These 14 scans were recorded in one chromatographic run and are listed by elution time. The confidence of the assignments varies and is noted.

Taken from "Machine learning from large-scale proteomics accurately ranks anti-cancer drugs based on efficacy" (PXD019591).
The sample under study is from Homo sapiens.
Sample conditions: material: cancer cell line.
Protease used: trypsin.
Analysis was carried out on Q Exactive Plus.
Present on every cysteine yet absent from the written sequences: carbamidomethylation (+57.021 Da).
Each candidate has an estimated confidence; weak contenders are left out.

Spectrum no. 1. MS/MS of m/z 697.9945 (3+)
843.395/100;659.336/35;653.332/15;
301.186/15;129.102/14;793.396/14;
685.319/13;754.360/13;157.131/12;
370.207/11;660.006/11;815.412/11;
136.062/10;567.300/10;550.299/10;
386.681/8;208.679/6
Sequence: RVGEQDSAPTQEKPTS[+79.9663]PGK
Confidence: 0.80
Alternatives: RVGEQDSAPTQEKPT[+79.9663]SPGK, probability 0.05
These differ only in where the modification sits.
From protein: Sorbin and SH3 domain-containing protein 1 (SORBS1, Q9BX66); Observed mass: 2090.962 Da
Explained peaks under the best match: 129.102 [y1-H2O] | 301.186 [y3] | 370.207 [y4-H3PO4] | 386.681 [b7++] | 685.319 [b6] | 754.360 [b7-H2O] | 843.395 [b8]

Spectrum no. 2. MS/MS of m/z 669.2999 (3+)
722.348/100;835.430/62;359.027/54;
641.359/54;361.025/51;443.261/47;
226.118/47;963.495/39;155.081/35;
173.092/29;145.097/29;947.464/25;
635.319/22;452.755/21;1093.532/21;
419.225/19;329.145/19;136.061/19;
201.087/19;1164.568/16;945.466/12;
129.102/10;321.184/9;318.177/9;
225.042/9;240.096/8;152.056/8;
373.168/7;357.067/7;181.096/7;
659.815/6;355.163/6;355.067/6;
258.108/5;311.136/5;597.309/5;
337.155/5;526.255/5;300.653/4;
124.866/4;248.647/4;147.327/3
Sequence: SST[+79.9663]PSHGQTTATEPTPAQK
Confidence: 0.15
Alternatives: S[+79.9663]STPSHGQTTATEPTPAQK, probability 0.15; SSTPSHGQTT[+79.9663]ATEPTPAQK, probability 0.10; SSTPSHGQTTAT[+79.9663]EPTPAQK, probability 0.05
These differ only in where the modification sits.
Observed mass: 2004.878 Da
Explained peaks under the best match: 129.102 [y1-H2O] | 258.108 [b3-H3PO4] | 321.184 [y6++] | 355.163 [b4-H3PO4] | 443.261 [y4] | 641.359 [y6]

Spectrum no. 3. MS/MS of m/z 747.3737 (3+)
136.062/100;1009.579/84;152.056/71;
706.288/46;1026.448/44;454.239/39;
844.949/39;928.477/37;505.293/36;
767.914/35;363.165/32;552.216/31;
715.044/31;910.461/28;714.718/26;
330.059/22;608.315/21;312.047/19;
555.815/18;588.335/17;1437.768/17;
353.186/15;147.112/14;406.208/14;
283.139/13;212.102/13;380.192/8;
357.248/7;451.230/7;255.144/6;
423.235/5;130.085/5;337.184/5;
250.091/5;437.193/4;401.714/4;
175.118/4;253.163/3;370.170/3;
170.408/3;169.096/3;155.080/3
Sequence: LRS[+79.9663]DPGPPTETPSQRPSPLK
Confidence: 0.90
Formula: C93H155N28O34P; Bonds covered: 8 of 19; From protein: FYVE, RhoGEF and PH domain-containing protein 1 (FGD1, P98174); Observed mass: 2239.099 Da; Residues whose order the peaks leave open: L1-S3, P5-G6, P8-E10, P12-S17, P18-L19
Explained peaks: 130.085 [y1-NH3] | 147.112 [y1] | 155.080 [internal-PG] | 253.163 [b2-NH3] | 353.186 [b7-H3PO4++] | 357.248 [y3] | 401.714 [b8-H3PO4++] | 437.193 [b3] | 454.239 [b4-H3PO4] | 505.293 [y9++] | 552.216 [b4] | 555.815 [y10++] | 608.315 [b6-H3PO4] | 706.288 [b6] | 714.718 [precursor-H3PO4+++] | 767.914 [y14++] | 844.949 [y16++] | 1009.579 [y9] | 1437.768 [y13]

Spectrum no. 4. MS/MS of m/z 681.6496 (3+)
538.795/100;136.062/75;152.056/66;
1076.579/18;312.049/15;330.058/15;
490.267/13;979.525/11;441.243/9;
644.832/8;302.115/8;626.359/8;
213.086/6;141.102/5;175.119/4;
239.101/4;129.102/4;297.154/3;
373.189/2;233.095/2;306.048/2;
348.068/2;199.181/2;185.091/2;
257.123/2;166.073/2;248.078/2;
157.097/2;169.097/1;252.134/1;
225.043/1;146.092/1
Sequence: TMS[+79.9663]VQQPDPPAANPKPER
Confidence: 0.85
Formula: C83H136N25O31PS; Bonds covered: 6 of 17; From protein: Membrane-associated phosphatidylinositol transfer protein 3 (PITPNM3, Q9BZ71); Observed mass: 2041.927 Da; Residues whose order the peaks leave open: T1-M2, S3-Q6, P7-D8, P10-N13, P14-E17
Explained peaks: 141.102 [internal-PA-CO] | 169.097 [internal-PA] | 175.119 [y1] | 185.091 [internal-PD-CO] | 213.086 [internal-PD] | 233.095 [b2] | 257.123 [internal-QQ] | 302.115 [b3-H3PO4] | 490.267 [y9++] | 538.795 [y10++] | 626.359 [y5] | 644.832 [y12++] | 979.525 [y9] | 1076.579 [y10]

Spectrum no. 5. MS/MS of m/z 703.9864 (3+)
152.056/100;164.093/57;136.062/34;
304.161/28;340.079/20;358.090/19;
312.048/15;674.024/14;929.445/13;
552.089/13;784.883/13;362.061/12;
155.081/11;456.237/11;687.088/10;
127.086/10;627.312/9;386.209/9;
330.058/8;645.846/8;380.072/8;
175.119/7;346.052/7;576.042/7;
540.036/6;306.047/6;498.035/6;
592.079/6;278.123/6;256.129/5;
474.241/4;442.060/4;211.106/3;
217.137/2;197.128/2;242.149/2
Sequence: GPTSTSIDNIDGT[+79.9663]PVRDER
Confidence: 0.90
Formula: C82H137N26O37P; Bonds covered: 5 of 18; From protein: Regulation of nuclear pre-mRNA domain-containing protein 2 (RPRD2, Q5VT52); Observed mass: 2108.937 Da; Residues whose order the peaks leave open: G1-P2, S4-T13, P14-D17
Explained peaks: 127.086 [a2] | 155.081 [b2] | 175.119 [y1] | 256.129 [b3] | 304.161 [y2] | 386.209 [y6++] | 456.237 [y8-H3PO4++] | 627.312 [y11-H3PO4++] | 784.883 [y14-H3PO4++] | 929.445 [y17-H3PO4++]

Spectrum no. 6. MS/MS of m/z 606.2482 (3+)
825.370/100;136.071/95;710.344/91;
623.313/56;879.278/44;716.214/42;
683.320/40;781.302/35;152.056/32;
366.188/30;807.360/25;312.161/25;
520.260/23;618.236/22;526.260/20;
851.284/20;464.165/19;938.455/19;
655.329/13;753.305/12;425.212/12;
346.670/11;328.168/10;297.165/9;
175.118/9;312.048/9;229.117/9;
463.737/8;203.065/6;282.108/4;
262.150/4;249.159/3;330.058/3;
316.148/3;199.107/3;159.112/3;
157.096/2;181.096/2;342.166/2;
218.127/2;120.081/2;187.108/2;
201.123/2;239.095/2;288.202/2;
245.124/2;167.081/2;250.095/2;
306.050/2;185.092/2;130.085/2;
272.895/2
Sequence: RAS[+79.9663]S[+79.9663]PGYIDSPTYSR
Confidence: 0.99
Formula: C71H111N21O31P2; Bonds covered: 9 of 14; From protein: Actin-binding LIM protein 3 (ABLIM3, O94929); Observed mass: 1815.723 Da; Residues whose order the peaks leave open: R1-G6
Explained peaks: 157.096 [internal-SP-CO] | 167.081 [internal-SP-H2O] | 175.118 [y1] | 181.096 [internal-PT-H2O] | 185.092 [internal-SP] | 199.107 [internal-PT] | 201.123 [internal-ID-CO] | 203.065 [internal-DS] | 229.117 [internal-ID] | 245.124 [y2-NH3] | 262.150 [y2] | 297.165 [b3-H3PO4] | 312.161 [y5++] | 316.148 [internal-IDS] | 346.670 [y6-H2O++] | 425.212 [y3] | 464.165 [b4-H3PO4] | 526.260 [y4] | 618.236 [b6-H3PO4] | 623.313 [y5] | 710.344 [y6] | 716.214 [b6] | 781.302 [b7-H3PO4] | 807.360 [y7-H2O] | 825.370 [y7] | 851.284 [a7] | 879.278 [b7] | 938.455 [y8]

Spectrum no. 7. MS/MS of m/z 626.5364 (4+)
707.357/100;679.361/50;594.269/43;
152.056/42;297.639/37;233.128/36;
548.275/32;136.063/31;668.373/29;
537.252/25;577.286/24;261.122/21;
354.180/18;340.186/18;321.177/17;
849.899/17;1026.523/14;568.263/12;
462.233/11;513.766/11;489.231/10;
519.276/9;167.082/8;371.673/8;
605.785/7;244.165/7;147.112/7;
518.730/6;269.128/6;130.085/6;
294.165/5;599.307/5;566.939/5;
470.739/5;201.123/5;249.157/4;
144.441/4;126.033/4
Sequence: RHQDGLPYIDDS[+79.9663]PSSSPHLSSK
Confidence: 0.85
Formula: C103H160N31O40P; Bonds covered: 8 of 21; From protein: Breakpoint cluster region protein (BCR, P11274); Observed mass: 2502.116 Da; Residues whose order the peaks leave open: R1-H2, Q3-D4, P7-S12, P13-S16, P17-L19
Explained peaks: 130.085 [y1-NH3] | 147.112 [y1] | 201.123 [internal-LS] | 233.128 [internal-PY-CO] | 261.122 [internal-PY] | 269.128 [b4++] | 294.165 [b2] | 297.639 [b5++] | 321.177 [y3] | 354.180 [b6++] | 489.231 [internal-PYID] | 513.766 [y10++] | 537.252 [b4] | 548.275 [y11-H3PO4++] | 594.269 [b5] | 605.785 [y12-H3PO4++] | 668.373 [y6] | 679.361 [a6] | 707.357 [b6] | 849.899 [y16-H3PO4++] | 1026.523 [y10]

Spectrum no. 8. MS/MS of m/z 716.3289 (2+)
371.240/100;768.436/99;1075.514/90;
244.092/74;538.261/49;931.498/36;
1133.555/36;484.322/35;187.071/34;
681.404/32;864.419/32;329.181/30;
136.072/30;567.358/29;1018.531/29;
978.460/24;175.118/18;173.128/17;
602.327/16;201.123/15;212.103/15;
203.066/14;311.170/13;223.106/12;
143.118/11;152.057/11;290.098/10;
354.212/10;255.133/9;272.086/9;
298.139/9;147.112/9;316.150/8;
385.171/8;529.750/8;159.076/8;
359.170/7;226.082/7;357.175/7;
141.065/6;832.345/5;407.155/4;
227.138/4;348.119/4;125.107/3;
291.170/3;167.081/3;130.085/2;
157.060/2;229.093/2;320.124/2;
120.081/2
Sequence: LSDSYSNT[+79.9663]LPVR
Confidence: 0.95
Formula: C58H95N16O24P; Bonds covered: 5 of 11; From protein: BAR/IMD domain-containing adapter protein 2 (BAIAP2, Q9UQB8); Observed mass: 1430.643 Da; Residues whose order the peaks leave open: L1-S2, S4-T8, P10-V11
Explained peaks: 173.128 [a2] | 175.118 [y1] | 201.123 [b2] | 203.066 [internal-SD] | 272.086 [internal-SDS-H2O] | 290.098 [internal-SDS] | 298.139 [b3-H2O] | 316.150 [b3] | 354.212 [y3-NH3] | 371.240 [y3] | 385.171 [b4-H2O] | 484.322 [y4] | 567.358 [y5-H3PO4] | 681.404 [y6-H3PO4] | 768.436 [y7-H3PO4] | 931.498 [y8-H3PO4] | 1018.531 [y9-H3PO4] | 1133.555 [y10-H3PO4]

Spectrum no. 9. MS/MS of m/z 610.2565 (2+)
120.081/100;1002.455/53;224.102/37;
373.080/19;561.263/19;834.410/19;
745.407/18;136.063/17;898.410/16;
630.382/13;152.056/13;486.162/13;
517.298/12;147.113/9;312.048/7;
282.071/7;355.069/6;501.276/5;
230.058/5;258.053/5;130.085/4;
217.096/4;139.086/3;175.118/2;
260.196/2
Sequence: FS[+79.9663]CDIEQLK
Confidence: 0.99
Formula: C49H79N12O20PS; Bonds covered: 5 of 8; From protein: SPATS2-like protein (SPATS2L, Q9NUQ6); Observed mass: 1218.498 Da; Residues whose order the peaks leave open: F1-C3, E6-Q7
Explained peaks: 120.081 [immonium F] | 130.085 [y1-NH3] | 147.113 [y1] | 217.096 [b2-H3PO4] | 260.196 [y2] | 517.298 [y4] | 561.263 [precursor-H3PO4++] | 630.382 [y5] | 745.407 [y6]

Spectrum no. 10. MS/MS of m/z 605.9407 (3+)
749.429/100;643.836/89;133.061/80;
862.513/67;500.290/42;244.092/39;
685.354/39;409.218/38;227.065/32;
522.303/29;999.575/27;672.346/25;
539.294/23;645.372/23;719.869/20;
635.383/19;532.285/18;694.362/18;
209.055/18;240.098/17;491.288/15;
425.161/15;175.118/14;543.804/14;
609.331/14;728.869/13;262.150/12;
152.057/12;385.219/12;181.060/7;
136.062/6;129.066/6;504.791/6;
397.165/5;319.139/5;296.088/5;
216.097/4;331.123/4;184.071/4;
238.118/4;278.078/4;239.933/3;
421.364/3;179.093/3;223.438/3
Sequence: DQSTS[+79.9663]MSHINLLFSR
Confidence: 0.95
Formula: C73H119N22O28PS; Bonds covered: 12 of 14; From protein: Protein FAM171A1 (FAM171A1, Q5VUB5); Observed mass: 1814.800 Da; Residues whose order the peaks leave open: D1-Q2, T4-S5
Explained peaks: 175.118 [y1] | 216.097 [a2] | 227.065 [b2-NH3] | 244.092 [b2] | 262.150 [y2] | 331.123 [b3] | 409.218 [y3] | 491.288 [y8-H2O++] | 500.290 [y8++] | 522.303 [y4] | 543.804 [y9++] | 609.331 [y10++] | 635.383 [y5] | 643.836 [y11-H3PO4++] | 694.362 [y12-H3PO4++] | 749.429 [y6] | 862.513 [y7] | 999.575 [y8]

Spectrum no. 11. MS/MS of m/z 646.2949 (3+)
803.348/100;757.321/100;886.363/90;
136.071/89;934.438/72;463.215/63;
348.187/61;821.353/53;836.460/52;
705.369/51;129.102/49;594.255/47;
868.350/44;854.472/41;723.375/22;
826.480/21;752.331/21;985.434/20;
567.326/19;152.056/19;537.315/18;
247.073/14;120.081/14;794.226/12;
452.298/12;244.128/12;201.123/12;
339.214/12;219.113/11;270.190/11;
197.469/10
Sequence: RLS[+79.9663]LDSSLVEYMDSNK
Confidence: 0.98
Formula: C78H130N21O32PS; Bonds covered: 8 of 15; From protein: Nck-associated protein 5 (NCKAP5, O14513); Observed mass: 1935.863 Da; Residues whose order the peaks leave open: R1-L2, S3-S6, S7-L8, S14-K16
Explained peaks: 129.102 [y1-H2O] | 201.123 [internal-SL] | 244.128 [y2-NH3] | 247.073 [internal-MD] | 270.190 [b2] | 339.214 [b3-H3PO4] | 348.187 [y3] | 452.298 [b4-H3PO4] | 463.215 [y4] | 567.326 [b5-H3PO4] | 594.255 [y5] | 752.331 [b6] | 757.321 [y6] | 821.353 [b7-H2O] | 854.472 [b8-H3PO4] | 868.350 [y7-H2O] | 886.363 [y7] | 934.438 [b8-H2O] | 985.434 [y8]

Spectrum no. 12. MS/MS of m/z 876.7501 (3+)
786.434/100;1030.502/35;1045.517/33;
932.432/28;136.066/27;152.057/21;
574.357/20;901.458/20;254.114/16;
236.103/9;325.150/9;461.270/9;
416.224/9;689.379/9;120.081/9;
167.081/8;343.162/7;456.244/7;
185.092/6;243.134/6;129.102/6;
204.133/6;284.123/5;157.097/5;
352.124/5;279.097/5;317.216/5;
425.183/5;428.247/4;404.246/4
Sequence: YDLES[+79.9663]ASAILPSSAIEDPDLGSLGK
Confidence: 0.50
Alternatives: YDLESAS[+79.9663]AILPSSAIEDPDLGSLGK, probability 0.45
These differ only in where the modification sits.
From protein: Rab11 family-interacting protein 5 (RAB11FIP5, Q9BXF6); Observed mass: 2627.228 Da
Explained peaks under the best match: 129.102 [y1-H2O] | 157.097 [internal-PS-CO] | 167.081 [internal-PS-H2O] | 185.092 [internal-PS] | 204.133 [y2] | 243.134 [internal-LE] | 279.097 [b2] | 317.216 [y3] | 343.162 [internal-PSSA] | 404.246 [y4] | 456.244 [internal-PSSAI] | 461.270 [y5] | 574.357 [y6] | 689.379 [y7] | 786.434 [y8] | 901.458 [y9] | 932.432 [b9-H3PO4] | 1030.502 [y10] | 1045.517 [b10-H3PO4]

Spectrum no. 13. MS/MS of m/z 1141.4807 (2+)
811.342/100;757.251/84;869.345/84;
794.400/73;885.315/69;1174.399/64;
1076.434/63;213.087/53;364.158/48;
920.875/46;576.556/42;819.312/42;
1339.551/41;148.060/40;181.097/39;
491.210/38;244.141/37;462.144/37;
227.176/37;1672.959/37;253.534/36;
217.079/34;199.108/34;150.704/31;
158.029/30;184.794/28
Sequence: RSSSS[+79.9663]GDQSSDSLNS[+79.9663]PTLLAL
Confidence: 0.30
Alternatives: RSSS[+79.9663]SGDQSSDSLNS[+79.9663]PTLLAL, probability 0.20; RSS[+79.9663]SSGDQSSDSLNS[+79.9663]PTLLAL, probability 0.20; RS[+79.9663]SSSGDQSSDSLNS[+79.9663]PTLLAL, probability 0.10
These differ only in where the modification sits.
Observed mass: 2280.947 Da
Explained peaks under the best match: 244.141 [b2] | 757.251 [b7] | 794.400 [y7] | 885.315 [b8] | 1076.434 [b11-H3PO4] | 1174.399 [b11]

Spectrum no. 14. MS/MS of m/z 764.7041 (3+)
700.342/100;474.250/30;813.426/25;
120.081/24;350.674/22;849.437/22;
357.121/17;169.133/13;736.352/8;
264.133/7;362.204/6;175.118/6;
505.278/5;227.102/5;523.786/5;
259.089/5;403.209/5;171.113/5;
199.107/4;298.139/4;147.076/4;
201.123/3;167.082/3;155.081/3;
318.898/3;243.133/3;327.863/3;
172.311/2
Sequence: GAS[+79.9663]PPISAIEEFSIIPEAPMR
Confidence: 0.65
Alternatives: GASPPISAIEEFS[+79.9663]IIPEAPMR, probability 0.20; GASPPIS[+79.9663]AIEEFSIIPEAPMR, probability 0.05
These differ only in where the modification sits.
Observed mass: 2291.090 Da
Explained peaks under the best match: 120.081 [immonium F] | 175.118 [y1] | 199.107 [internal-PE-CO] | 201.123 [internal-IS] | 227.102 [internal-PE] | 243.133 [internal-IE] | 259.089 [internal-EE] | 298.139 [internal-PEA] | 350.674 [y6++] | 403.209 [y3] | 474.250 [y4] | 505.278 [b6-H3PO4] | 700.342 [y6] | 813.426 [y7]